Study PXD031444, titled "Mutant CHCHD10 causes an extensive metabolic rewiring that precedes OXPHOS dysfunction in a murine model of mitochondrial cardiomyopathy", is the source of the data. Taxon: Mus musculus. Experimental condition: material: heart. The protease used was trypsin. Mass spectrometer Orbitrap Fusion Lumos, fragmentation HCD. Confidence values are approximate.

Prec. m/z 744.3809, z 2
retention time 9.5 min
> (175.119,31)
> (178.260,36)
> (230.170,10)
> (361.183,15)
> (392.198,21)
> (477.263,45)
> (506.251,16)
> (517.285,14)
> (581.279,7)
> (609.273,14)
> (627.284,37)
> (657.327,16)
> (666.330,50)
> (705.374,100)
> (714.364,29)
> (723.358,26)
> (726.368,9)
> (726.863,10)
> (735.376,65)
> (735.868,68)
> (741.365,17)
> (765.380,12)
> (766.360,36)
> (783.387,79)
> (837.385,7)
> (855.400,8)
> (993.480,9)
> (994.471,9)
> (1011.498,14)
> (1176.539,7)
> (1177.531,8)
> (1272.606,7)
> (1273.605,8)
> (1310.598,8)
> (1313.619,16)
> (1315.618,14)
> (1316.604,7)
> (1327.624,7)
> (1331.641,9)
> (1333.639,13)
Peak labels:
y1+: 175.119
y3+: 361.183
y4+: 517.285
y6+: 783.387
y6++: 392.198
y8+: 1011.498
y8++: 506.251
b2+: 477.263
b4+: 705.374
b9++: 657.327
y6-H2O+: 765.380
y6-NH3+: 766.360
y8-H2O+: 993.480
y8-NH3+: 994.471
parent-H2O++: 735.376
parent-NH3++: 735.868
Hits:
- [TMTpro]-GDIN[Deamidated]HERGER [very strong]
Chemical formula: C54[13C]7H99N19[15N]2O22
Theoretical neutral mass: 1486.7449 Da
Matched intensity: 60%
Bond coverage: 5 of 9
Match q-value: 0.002
Source protein: Sodium/potassium-transporting ATPase subunit beta-1 (Atp1b1, P14094)
Species: Mus musculus
Order taken from the database: G1-D2, I3-N4, H5-E6, G8-E9